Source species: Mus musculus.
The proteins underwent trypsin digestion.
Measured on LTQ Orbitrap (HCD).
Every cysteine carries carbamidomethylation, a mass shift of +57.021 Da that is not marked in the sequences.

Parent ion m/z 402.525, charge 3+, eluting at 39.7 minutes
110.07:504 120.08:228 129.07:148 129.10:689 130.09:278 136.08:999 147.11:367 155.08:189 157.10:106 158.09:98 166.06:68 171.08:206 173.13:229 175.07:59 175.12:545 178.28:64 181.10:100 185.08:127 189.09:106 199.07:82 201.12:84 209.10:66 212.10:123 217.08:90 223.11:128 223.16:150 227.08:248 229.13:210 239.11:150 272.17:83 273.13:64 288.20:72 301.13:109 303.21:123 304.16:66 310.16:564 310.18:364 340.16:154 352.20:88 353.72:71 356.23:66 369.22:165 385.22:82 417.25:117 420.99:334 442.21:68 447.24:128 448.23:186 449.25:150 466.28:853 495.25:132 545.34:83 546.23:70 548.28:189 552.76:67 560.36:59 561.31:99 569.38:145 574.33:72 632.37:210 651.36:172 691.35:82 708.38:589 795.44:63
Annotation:
immonium Y 136.08
y1-NH3 158.09
y1 175.12
y2 304.16
y3 417.25
y4 545.34
y5 632.37
y6 795.44
Peptide matches:
* YCSYSKLER: confident
Chemical formula: C52H80N14O17S | Calculated monoisotopic mass: 1204.5547 Da | Explained intensity: 18% | Bonds covered: 6 of 8 | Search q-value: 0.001 | Protein's organism: Mus musculus